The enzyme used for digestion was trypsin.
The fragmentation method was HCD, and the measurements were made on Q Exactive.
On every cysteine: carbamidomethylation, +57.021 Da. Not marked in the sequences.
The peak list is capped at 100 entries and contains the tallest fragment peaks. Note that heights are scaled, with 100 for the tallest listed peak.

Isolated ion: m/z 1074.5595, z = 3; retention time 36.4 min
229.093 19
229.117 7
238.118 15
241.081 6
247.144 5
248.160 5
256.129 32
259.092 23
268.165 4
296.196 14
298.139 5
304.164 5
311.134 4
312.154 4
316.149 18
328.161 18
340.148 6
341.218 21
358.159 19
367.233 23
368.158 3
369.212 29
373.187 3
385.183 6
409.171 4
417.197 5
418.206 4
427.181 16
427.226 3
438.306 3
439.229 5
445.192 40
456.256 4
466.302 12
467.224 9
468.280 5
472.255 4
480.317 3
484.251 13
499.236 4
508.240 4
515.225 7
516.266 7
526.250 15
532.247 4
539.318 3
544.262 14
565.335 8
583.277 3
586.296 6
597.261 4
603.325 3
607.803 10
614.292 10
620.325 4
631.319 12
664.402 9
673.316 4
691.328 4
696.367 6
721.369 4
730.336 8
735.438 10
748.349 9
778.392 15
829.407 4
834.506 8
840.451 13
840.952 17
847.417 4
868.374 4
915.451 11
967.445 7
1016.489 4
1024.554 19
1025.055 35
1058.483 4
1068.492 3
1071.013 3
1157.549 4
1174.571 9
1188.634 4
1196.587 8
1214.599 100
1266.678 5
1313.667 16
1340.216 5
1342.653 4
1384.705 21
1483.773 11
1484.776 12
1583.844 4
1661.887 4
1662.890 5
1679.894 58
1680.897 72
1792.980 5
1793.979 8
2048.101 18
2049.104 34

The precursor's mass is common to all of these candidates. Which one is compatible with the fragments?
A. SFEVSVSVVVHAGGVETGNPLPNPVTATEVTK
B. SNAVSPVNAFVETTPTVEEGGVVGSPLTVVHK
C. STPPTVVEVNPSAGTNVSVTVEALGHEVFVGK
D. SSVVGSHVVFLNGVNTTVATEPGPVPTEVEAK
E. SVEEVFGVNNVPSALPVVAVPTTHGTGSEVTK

E
Ion matches (b and y): 1 for A, 0 for B, 0 for C, 0 for D and 23 for E.

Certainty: secure, 99%
Identified fragments:
- 248.160: y2
- 620.325: y6
- 721.369: y7
- 778.392: y8
- 915.451: y9
- 1016.489: y10
- 1214.599: y12
- 607.803: y12++
- 1313.667: y13
- 1384.705: y14
- 1483.773: y15
- 1679.894: y17
- 840.451: y17++
- 1792.980: y18
- 2048.101: y21
- 1024.554: y21++
- 316.149: b3
- 445.192: b4
- 544.262: b5
- 691.328: b6
- 748.349: b7
- 847.417: b8
- 1174.571: b11
- 1196.587: y12-H2O
- 1661.887: y17-H2O
- 298.139: b3-H2O
- 427.181: b4-H2O
- 526.250: b5-H2O
- 673.316: b6-H2O
- 730.336: b7-H2O
- 829.407: b8-H2O
- 1058.483: b10-NH3
- 1157.549: b11-NH3
- 417.197: a4
- 516.266: a5
- 229.093: int(NN)
- 229.117: int(VE)
- 238.118: int(PSA-H2O)
- 241.081: int(EE-H2O)
- 247.144: int(VF)
- 256.129: int(PSA)
- 259.092: int(EE)
- 268.165: int(AVP)
- 296.196: int(PVV)
- 304.164: int(VFG)
- 328.161: int(VNN)
- 340.148: int(VEE-H2O)
- 358.159: int(VEE)
- 367.233: int(PVVA)
- 369.212: int(PSAL)
- 385.183: int(GVNN)
- 418.206: int(FGVN)
- 427.226: int(VNNV)
- 466.302: int(PVVAV)
- 565.335: int(PSALPV)
- 840.952: y17++ iso1
- 1025.055: y21++ iso1
- 1484.776: y15 iso1
- 1662.890: y17-H2O iso1
- 1680.897: y17 iso1
- 1793.979: y18 iso1
- 2049.104: y21 iso1